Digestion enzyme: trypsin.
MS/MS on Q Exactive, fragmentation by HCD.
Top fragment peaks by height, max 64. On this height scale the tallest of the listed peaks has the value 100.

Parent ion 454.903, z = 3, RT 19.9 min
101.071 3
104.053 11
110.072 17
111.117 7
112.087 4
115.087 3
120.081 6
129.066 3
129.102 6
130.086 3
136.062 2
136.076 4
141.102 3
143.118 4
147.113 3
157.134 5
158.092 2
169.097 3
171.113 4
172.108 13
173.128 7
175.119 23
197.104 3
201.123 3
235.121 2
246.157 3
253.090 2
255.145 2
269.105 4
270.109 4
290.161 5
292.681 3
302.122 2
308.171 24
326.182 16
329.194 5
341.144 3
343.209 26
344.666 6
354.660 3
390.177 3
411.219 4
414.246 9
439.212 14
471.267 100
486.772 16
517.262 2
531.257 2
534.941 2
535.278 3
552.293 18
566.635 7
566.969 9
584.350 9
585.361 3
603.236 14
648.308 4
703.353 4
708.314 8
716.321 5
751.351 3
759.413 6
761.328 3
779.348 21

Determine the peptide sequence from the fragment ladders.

Since the precursor at m/z 454.903 has charge 3+, its neutral mass is 1361.687 Da.

y series, C-terminal end first, starting from the mass of water plus a proton (19.018):
y1 175.119: +156.101 = R
y2 246.157: +71.038 = A
y3 343.209: +97.052 = P
y4 414.246: +71.037 = A
y5 471.267: +57.021 = G
y6 584.350: +113.083 = L/I
From the end of the y ladder to the whole peptide (MH+): 778.34 = a stretch of undetermined residues

b ladder, read from the N-terminal end, beginning with a proton (1.007):
b2 171.113: +170.106 = maybe A + V, or G + L/I; order not shown
b3 308.171: +137.058 = H
b4 439.212: +131.041 = M
b(n) 708.314: +269.102 = a stretch of undetermined residues
b(n) 779.348: +71.034 = A

Sequence with mass gaps: <170.106>HM<269.102>ALGAPAR. Leu and Ile weigh the same, so both are written L.

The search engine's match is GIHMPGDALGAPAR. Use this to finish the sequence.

GI accounts for the 170.106 gap (calc. 170.106).
PGD accounts for the 269.102 gap (calc. 269.101).
Peptide mass: 1361.687 Da (calculated).

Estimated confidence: 0.99
Labelled peaks:
ion	m/z
y1	175.119
y2	246.157
y3	343.209
y3^2	172.108
y4	414.246
y5	471.267
y6	584.350
y6^2	292.681
b2	171.113
b3	308.171
b4	439.212
b7	708.314
b7^2	354.660
b8	779.348
b8^2	390.177
y1-NH3	158.092
y3-NH3	326.182
b3-H2O	290.161
a2	143.118
a4	411.219
a8	751.351
int(GA-CO)	101.071
int(GA)	129.066
int(AP-CO)	141.102
int(AP)	169.097
int(HM)	269.105
int(PGD)	270.109
int(PGDA)	341.144
Imm-M	104.053
Imm-H	110.072
Imm-R-NH3	112.087
Further peaks fit a co-eluting peptide: SERDDLMGRPYGLGPR [z=4] - y3 329.194, b5 603.236, b6 716.321, y7 759.413